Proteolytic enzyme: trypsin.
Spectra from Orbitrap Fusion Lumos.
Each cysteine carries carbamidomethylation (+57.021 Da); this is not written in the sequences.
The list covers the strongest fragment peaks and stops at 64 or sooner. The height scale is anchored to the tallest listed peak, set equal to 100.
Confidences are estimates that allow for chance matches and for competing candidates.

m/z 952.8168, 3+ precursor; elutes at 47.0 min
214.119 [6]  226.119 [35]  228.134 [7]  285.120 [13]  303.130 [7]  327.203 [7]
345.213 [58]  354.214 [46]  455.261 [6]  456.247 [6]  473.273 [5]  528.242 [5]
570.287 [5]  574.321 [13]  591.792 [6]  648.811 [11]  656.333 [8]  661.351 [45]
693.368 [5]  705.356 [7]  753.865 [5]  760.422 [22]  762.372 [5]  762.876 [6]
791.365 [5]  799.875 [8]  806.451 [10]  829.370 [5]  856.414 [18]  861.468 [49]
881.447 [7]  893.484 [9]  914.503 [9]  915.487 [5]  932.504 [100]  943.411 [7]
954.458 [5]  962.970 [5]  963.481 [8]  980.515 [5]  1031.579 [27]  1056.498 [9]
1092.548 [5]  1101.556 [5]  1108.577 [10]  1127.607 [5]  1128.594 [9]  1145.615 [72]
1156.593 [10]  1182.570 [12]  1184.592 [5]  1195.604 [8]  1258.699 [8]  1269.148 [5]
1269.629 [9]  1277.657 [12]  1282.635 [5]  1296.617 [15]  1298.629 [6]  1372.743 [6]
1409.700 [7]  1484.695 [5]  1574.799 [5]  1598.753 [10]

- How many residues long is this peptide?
  Peptide length = 28 residues.

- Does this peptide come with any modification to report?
  No reportable modification.

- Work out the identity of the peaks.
  345.21,y3
473.27,y4
574.32,y5
661.35,y6
760.42,y7
861.47,y8
932.50,y9
1031.58,y10
1145.62,y11
1258.70,y12
1372.74,y13
1574.80,y15
1277.66,y25++
303.13,b3
528.24,b5
656.33,b6
881.45,b8
1108.58,b11
1195.60,b12
1282.64,b13
1484.70,b15
1598.75,b16
799.88,b16++
856.41,b17++
962.97,b19++
327.20,y3-H2O
455.26,y4-H2O
456.25,y4-NH3
228.13,y4-H2O++
914.50,y9-H2O
915.49,y9-NH3
1127.61,y11-H2O
1128.59,y11-NH3
1092.55,y22-NH3++
1156.59,y23-NH3++
1269.15,y25-NH3++
285.12,b3-H2O
791.37,b16-NH3++
954.46,b19-NH3++
1296.62,b26-NH3++
214.12,int(NV)
226.12,int(QP)
354.21,int(PQK)

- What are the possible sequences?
  #1 SSQPQKPQGGLSSSDNINVATVSTQPTK - 99%

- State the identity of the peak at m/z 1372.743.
  m/z 1372.743 is due to y13, that is, the last 13 residues (NINVATVSTQPTK), charge 1+.

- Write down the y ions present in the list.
  y3, y4, y5, y6, y7, y8, y9, y10, y11, y12, y13, y15 and y25.

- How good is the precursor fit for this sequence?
  That is an error of +0.9 ppm, since the calculated m/z is 952.8160.